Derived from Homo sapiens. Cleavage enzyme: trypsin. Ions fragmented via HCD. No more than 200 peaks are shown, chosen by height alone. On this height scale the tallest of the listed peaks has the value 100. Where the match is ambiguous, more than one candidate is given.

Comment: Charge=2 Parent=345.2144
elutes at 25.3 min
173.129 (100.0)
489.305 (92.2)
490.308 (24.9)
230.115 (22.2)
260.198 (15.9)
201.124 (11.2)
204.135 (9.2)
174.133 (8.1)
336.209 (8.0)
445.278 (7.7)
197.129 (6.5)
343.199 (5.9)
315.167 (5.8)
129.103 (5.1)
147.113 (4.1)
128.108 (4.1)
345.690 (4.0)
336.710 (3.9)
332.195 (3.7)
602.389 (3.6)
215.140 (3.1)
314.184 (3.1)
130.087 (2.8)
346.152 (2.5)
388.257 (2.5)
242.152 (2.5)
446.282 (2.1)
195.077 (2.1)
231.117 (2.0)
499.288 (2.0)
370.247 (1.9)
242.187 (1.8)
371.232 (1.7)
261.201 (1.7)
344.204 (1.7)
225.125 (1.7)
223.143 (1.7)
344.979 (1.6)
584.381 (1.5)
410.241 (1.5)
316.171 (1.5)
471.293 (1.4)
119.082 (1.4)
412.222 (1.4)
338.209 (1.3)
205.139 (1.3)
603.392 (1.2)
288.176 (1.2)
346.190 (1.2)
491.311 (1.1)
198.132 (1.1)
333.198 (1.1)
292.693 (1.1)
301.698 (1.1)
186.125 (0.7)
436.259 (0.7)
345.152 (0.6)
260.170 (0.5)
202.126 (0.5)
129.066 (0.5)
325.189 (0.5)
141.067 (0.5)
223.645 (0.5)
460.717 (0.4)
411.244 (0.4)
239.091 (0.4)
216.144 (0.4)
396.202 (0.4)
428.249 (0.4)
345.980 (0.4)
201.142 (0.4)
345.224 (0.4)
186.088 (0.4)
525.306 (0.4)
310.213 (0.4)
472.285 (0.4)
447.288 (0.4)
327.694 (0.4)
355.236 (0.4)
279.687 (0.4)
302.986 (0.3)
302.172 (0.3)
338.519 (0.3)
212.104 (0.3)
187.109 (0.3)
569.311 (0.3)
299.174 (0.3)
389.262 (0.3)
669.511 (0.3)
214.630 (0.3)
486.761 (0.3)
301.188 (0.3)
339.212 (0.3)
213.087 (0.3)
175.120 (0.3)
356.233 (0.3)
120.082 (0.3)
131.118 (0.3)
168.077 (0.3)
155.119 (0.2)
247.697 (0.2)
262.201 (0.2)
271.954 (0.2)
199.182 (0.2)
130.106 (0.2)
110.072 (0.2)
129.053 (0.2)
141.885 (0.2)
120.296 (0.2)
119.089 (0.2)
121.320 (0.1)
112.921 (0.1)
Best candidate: SITQIK 0.98
Calculated mass: 688.4119 Da; Cleavages seen: 5 of 5; Precursor neutral mass: 688.414 Da
Fragment annotation:
- 129.103: y_1-H2O
- 130.087: y_1-NH3
- 130.106: y_1-H2O+i
- 147.113: y_1
- 173.129: a_2
- 174.133: a_2+i
- 197.129: internal-IT-H2O
- 198.132: internal-IT-H2O+i
- 201.124: b_2
- 202.126: b_2+i
- 212.104: internal-TQ-H2O
- 215.140: internal-IT
- 216.144: internal-IT+i
- 230.115: internal-TQ
- 231.117: internal-TQ+i
- 242.152: internal-QI
- 242.187: y_2-H2O
- 260.198: y_2
- 261.201: y_2+i
- 292.693: y_5-H2O^2
- 301.698: y_5^2
- 302.172: b_3
- 325.189: internal-ITQ-H2O
- 336.209: parent-H2O^2
- 336.710: parent-H2O^2+i
- 343.199: internal-ITQ
- 344.204: internal-ITQ+i
- 370.247: y_3-H2O
- 371.232: y_3-NH3
- 388.257: y_3
- 389.262: y_3+i
- 412.222: b_4-H2O
- 471.293: y_4-H2O
- 489.305: y_4
- 490.308: y_4+i
- 491.311: y_4+2i
- 525.306: b_5-H2O
- 584.381: y_5-H2O
- 602.389: y_5
- 603.392: y_5+i